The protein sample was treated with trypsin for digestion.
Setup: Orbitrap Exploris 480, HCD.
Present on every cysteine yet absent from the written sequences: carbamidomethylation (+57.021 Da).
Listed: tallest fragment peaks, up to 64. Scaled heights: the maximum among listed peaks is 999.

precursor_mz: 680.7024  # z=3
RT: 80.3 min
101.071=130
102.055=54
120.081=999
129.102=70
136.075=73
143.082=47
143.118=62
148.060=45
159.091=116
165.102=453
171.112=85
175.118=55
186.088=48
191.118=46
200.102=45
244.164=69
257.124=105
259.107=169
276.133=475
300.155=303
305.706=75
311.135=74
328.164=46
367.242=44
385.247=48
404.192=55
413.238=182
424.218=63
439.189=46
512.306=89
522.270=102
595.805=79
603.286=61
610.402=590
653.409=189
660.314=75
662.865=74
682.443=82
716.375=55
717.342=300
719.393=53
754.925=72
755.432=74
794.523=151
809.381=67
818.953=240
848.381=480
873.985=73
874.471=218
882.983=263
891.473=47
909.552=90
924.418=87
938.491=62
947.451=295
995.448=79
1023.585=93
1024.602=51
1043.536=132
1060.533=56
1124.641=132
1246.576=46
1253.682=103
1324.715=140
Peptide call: FQQGAALAETNDLAPLRPK (confidence 99%)
Modified residues: none
Chemical formula: C90H146N26O28
Theoretical neutral mass: 2039.0800 Da
Precursor mass error: +2.6 ppm
Intensity explained: 57%
Cleavages seen: 12 of 18
Marked peaks:
101.071: Imm-Q
102.055: Imm-E
120.081: Imm-F
129.102: y1-H2O
143.082: int AA
186.088: int QG
200.102: int GAA
244.164: y2
257.124: int QQ
259.107: b2-NH3
276.133: b2
305.706: y5++
328.164: int QGAA
367.242: int PLR
404.192: b3
512.306: y9++
603.286: b6
610.402: y5
662.865: y12++
716.375: b7
754.925: y14++
755.432: y14++ iso1
794.523: y7
818.953: y16++
873.985: y17-H2O++
874.471: y17-NH3++
882.983: y17++
909.552: y8
938.491: b18-H2O++
1023.585: y9
1124.641: y10
1246.576: b12
1253.682: y11
1324.715: y12
Likely interfering peptide: ADLLVMGGFGHSR [z=2] - y1 175.118, b3 300.155, b4 413.238, y7 717.342, y8 848.381, y9 947.451, y10 1060.533